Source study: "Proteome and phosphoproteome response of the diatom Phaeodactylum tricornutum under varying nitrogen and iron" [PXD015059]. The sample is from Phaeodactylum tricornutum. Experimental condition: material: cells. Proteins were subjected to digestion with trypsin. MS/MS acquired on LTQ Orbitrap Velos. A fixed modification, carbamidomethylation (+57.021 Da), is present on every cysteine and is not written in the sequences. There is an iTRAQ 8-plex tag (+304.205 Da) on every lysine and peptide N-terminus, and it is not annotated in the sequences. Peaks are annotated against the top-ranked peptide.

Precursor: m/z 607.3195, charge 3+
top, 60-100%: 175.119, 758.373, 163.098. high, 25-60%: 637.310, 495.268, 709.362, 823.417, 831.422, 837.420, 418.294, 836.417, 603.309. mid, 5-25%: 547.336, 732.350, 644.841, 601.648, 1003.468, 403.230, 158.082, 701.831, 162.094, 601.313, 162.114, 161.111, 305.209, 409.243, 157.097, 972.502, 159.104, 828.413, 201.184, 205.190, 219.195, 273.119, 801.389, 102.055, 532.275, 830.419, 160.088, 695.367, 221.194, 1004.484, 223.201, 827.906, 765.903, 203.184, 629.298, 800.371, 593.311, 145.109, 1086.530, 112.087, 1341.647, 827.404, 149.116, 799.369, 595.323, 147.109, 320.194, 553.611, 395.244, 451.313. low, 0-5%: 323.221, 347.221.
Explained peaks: 175.119 y_1; 637.310 y_11²⁺; 495.268 b_6²⁺; 709.362 b_10²⁺; 823.417 b_12²⁺; 831.422 y_7; 418.294 b_1; 603.309 y_5; 547.336 b_2; 732.350 y_6; 644.841 b_9²⁺; 601.648 parent-NH3³⁺; 1003.468 y_9; 403.230 y_3; 701.831 y_12²⁺; 601.313 parent-H2O³⁺; 305.209 intact tag; 409.243 b_4²⁺; 972.502 b_6-NH3; 273.119 y_2-NH3; 102.055 immonium E; 532.275 y_4; 765.903 b_11²⁺; 112.087 immonium R-NH3
Putative peptide: IENRGDVEAELDR
Confidence in the match: firm, 99%
Molecular formula: C68[13C]7H126N23[15N]O28; Error: -0.7 ppm; Intensity explained: 56%; Cleavages seen: 10 of 12; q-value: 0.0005; From protein: RmlD-like substrate binding domain-containing protein (PHATRDRAFT_23281, B7GAV2); Residues: 36-48; Organism: Phaeodactylum tricornutum; Order taken from the database: N3-R4, G5-D6